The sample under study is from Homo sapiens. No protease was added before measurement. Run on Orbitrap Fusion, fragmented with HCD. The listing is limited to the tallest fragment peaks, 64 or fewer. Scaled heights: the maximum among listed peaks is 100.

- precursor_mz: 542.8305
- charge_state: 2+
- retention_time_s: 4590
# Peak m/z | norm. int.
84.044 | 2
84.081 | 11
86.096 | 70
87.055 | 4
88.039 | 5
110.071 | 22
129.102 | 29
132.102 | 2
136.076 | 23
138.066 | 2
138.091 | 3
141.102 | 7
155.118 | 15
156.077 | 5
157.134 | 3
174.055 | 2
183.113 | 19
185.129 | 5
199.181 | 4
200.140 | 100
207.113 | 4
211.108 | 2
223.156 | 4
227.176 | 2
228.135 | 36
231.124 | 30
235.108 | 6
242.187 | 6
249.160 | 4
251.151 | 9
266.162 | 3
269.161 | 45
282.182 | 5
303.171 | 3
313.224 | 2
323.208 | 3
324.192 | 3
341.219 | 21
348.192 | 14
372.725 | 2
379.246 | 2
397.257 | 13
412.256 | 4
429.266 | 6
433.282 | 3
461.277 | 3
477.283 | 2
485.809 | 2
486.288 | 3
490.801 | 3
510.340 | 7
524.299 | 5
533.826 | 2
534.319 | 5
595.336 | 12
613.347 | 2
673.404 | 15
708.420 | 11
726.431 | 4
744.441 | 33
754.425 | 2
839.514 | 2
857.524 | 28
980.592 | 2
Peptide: NLLAYLKHL - 0.80; NLLAYIKHL - 0.15
Neutral mass: 1083.646 Da
Annotation, taking the likeliest candidate: 84.081 K-NH3 immonium, 86.096 L/I immonium, 87.055 a1, 110.071 H immonium, 132.102 y1, 136.076 Y immonium, 157.134 internal LA-CO, 185.129 internal LA, 199.181 internal LL-CO, 200.140 a2, 207.113 internal AY-CO, 211.108 b2-NH3, 227.176 internal LL, 228.135 b2, 235.108 internal AY, 242.187 internal LK, 251.151 y2-H2O, 266.162 internal KH, 269.161 y2, 313.224 a3, 323.208 b3-H2O, 324.192 b3-NH3, 341.219 b3, 348.192 internal LAY, 372.725 y6++, 379.246 y3-H2O, 397.257 y3, 412.256 b4, 429.266 y7++, 461.277 internal LLAY, 477.283 b8++, 485.809 y8++, 510.340 y4, 533.826 parent-H2O++, 534.319 parent-NH3++, 673.404 y5, 744.441 y6, 857.524 y7